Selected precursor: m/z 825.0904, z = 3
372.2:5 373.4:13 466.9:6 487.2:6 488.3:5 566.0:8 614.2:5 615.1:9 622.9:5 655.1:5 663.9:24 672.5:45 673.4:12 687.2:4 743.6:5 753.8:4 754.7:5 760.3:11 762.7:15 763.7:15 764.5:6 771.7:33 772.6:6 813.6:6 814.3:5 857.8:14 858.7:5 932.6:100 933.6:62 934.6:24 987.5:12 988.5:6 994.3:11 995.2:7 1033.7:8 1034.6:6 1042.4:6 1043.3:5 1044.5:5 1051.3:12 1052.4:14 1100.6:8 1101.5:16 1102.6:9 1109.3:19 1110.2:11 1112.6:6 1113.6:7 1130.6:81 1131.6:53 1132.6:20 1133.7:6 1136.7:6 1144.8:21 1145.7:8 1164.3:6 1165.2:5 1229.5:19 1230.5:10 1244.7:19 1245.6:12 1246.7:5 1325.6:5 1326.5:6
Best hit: NAADDSADKVNKNPTPAYLDLLK (99%)
Modifications: none
Theoretical neutral mass: 2472.2496 Da
Mass error: -0.1 ppm
Bond coverage: 13 of 22
Species: Homo sapiens
Measured neutral mass: 2472.249 Da
Order taken from the database: N1-A2, S6-D8, K9-V10, P16-D20
Identified fragments: y8 at 932.6; y10 at 1130.6; y8 iso1 at 933.6; y10 iso1 at 1131.6; b13++ at 672.5; b15++ at 771.7; y21++ at 1144.8; b12 at 1229.5; y11 at 1244.7; y20++ at 1109.3; b11 at 1101.5; y15++ at 857.8; y3 at 373.4; b10 at 987.5; b20++ or y19++ at 1051.3; y11 iso1 at 1245.6; y18++ at 994.3; b8 at 760.3; b12 iso1 at 1230.5; b12++ at 615.1; b11 iso1 at 1102.6; y10++ at 566.0; y9 at 1033.7; y10-NH3 at 1113.6; y10-H2O at 1112.6; b10 iso1 at 988.5; b5 at 487.2; y9 iso1 at 1034.6; y8++ at 466.9; b22++ at 1164.3; y11++ at 622.9; b4 at 372.2; b13-H2O at 1325.6

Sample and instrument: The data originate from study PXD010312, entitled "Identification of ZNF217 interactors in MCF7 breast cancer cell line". Source organism: Homo sapiens. The study identifies chromatin-bound protein interactors of the transcription factor ZNF217 in the MCF7 breast cancer cell line using RIME (rapid immunoprecipitation mass spectrometry of endogenous proteins). Experimental condition: strain: MCF7; material: cells; treatment: pull-down with anti-ZNF217 antibody (RIME). Protein cleavage by trypsin. Acquired on LTQ Orbitrap with CID. Low-resolution MS/MS; allow 0.5 m/z on fragment masses.